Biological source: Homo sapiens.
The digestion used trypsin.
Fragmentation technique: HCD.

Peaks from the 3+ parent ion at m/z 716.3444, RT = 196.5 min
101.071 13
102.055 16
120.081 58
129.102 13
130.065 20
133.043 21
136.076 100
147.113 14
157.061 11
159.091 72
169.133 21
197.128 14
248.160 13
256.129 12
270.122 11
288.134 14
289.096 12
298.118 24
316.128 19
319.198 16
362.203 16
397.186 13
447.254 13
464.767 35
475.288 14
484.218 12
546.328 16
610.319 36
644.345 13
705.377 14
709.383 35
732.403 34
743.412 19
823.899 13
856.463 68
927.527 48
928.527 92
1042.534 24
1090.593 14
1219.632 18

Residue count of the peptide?
It contains 17 residues.

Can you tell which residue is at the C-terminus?
It is lysine (K).

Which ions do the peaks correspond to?
y1 +K = 147.113 | y2 +T = 248.160 | y3 +A = 319.198 | y4 +Q = 447.254 | y5 +Y = 610.319 | y6 +V = 709.383 | y7 +F = 856.463 | y8 +W = 1042.534 | b2 +EW = 316.128 | y1-18 = 129.102 | b2-18 = 298.118 | b3-18 = 397.186 | b4-18 = 484.218 | a1 = 102.055 | a2 = 288.134 | int. SPA = 256.129 | int. C(cam)Q = 289.096 | immonium Q = 101.071 | immonium F = 120.081 | immonium C(cam) = 133.043 | immonium Y = 136.076 | immonium W = 159.091

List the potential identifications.
* EWVSPAFC(cam)QWFVYQATK (confidence 99%)

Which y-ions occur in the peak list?
y1, y2, y3, y4, y5, y6, y7 and y8.

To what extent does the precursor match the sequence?
Taking 716.3400 as the calculated m/z, the error equals +6.1 ppm.